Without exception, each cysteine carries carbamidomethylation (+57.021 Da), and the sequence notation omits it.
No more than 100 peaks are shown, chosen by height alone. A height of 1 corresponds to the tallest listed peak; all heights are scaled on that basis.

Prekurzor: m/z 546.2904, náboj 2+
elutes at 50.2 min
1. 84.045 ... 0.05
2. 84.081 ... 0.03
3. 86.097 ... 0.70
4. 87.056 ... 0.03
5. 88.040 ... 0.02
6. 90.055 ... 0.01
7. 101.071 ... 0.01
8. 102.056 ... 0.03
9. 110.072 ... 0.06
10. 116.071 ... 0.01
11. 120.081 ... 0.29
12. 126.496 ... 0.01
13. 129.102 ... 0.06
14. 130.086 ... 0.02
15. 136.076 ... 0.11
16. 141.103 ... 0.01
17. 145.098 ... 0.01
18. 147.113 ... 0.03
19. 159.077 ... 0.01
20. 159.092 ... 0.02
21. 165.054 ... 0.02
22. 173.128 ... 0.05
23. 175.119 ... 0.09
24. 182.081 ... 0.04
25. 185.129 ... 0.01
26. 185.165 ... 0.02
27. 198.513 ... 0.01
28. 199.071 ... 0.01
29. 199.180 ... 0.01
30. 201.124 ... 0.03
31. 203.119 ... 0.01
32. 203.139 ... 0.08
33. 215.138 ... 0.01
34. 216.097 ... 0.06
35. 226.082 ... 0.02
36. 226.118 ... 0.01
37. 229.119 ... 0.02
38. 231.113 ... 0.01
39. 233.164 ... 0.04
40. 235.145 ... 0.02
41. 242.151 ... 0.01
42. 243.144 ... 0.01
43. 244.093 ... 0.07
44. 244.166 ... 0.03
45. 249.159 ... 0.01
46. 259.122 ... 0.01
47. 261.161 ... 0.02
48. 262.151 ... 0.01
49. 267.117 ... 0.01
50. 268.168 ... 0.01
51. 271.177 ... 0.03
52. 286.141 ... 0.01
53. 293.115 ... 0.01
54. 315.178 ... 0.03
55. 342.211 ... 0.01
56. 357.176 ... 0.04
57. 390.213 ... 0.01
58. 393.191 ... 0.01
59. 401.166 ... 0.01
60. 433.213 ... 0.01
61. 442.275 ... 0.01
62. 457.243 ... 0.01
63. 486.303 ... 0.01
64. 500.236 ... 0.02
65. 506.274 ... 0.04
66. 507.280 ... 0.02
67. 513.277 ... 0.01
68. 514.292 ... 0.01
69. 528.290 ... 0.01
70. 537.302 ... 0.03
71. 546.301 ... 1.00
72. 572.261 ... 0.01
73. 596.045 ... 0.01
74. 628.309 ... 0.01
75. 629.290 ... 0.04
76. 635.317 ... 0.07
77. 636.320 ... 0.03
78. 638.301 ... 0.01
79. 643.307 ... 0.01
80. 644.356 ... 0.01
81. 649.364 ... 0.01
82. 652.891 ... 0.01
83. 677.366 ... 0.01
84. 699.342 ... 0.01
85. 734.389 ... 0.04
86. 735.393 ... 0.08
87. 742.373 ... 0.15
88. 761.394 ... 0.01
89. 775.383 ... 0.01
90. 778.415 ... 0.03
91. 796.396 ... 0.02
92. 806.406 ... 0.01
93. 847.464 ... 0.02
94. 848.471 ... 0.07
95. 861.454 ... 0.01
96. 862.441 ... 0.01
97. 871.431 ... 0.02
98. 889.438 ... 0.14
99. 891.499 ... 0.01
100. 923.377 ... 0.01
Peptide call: NKVDDGLFIA
ID confidence: confident
PTMs: none | Formula: C49H78N12O16 | Precursor error: +0.3 ppm | Taxon: Sordaria macrospora | Termini: one end was not made by the enzyme
Explained peaks:
m/z 84.081: immonium K-NH3
m/z 86.097: immonium L/I
m/z 87.056: a1+
m/z 88.040: immonium D
m/z 90.055: y1+
m/z 120.081: immonium F
m/z 185.129: y2-H2O+
m/z 203.139: y2+
m/z 226.118: b2-NH3+
m/z 233.164: LF-CO internal
m/z 243.144: b2+
m/z 261.161: LF internal
m/z 286.141: DGL internal
m/z 342.211: b3+
m/z 401.166: DDGL internal
m/z 457.243: b4+
m/z 572.261: b5+
m/z 629.290: b6+
m/z 742.373: b7+
m/z 871.431: b8-H2O+
m/z 889.438: b8+

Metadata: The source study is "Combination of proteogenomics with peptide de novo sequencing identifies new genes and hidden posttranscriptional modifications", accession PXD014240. The sample was taken from Sordaria macrospora. Sample conditions: strain: R19027 (wild type); genotype: wild type; genome: PRJNA391581; material: mycelium; time: 7 days; medium: BMM liquid medium; method: trypsin digestion, pH 8. Digested with trypsin.